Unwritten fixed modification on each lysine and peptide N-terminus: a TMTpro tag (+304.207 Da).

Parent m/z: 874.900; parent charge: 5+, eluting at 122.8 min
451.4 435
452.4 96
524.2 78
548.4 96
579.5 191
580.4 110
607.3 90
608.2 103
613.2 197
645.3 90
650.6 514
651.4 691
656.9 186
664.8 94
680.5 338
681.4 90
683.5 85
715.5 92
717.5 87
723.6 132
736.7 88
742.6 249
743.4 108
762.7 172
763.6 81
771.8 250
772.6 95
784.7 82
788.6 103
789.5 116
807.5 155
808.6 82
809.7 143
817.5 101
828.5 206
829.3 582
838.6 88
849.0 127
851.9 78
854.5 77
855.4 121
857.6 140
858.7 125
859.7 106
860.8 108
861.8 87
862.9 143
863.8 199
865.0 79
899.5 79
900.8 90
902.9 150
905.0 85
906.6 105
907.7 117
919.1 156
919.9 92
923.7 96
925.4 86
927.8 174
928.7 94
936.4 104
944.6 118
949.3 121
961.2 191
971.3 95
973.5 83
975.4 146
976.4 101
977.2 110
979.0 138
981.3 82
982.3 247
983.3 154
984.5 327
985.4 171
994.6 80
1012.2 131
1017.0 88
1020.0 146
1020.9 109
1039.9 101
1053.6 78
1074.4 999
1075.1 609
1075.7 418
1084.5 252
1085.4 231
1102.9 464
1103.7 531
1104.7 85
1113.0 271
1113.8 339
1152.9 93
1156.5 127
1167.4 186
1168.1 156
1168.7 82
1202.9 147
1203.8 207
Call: KPVLPALTINPTIAEGPSPTSEGASEANLVDLQK
Confidence: highly likely, 90%
Modifications: only the fixed ones
Formula: C176[13C]21H328N42[15N]6O61
Calculated monoisotopic mass: 4369.4566 Da
Share of listed intensity explained: 19%
Bond coverage: 9 of 33
Organism: Homo sapiens
Fragment matches:
y(1) 451.4
y(1) M+1 452.4
b(4) 2+ 524.2
y(2) 579.5
y(4) 807.5
y(4) M+1 808.6
y(5) 906.6
b(13) 2+ 984.5
y(18) 2+ 1074.4
y(19) 2+ 1102.9
y(20) 2+ 1167.4
y(21) 2+ 1202.9

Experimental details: Source organism: Homo sapiens. HEK293T cells were subjected to Torin1 treatment or withdrawal of single amino acids, and newly synthesized proteins were labelled with azidohomoalanine, enriched on streptavidin and quantified by TMTpro 16plex. Recorded for this sample: strain: HEK293T; material: cultured cells; extract: AHA-labelled newly synthesized proteins, streptavidin enrichment. Digestion enzyme: trypsin. MS/MS on Orbitrap Fusion Lumos, fragmentation by CID. The fragment scans are low resolution (about ±0.5 m/z).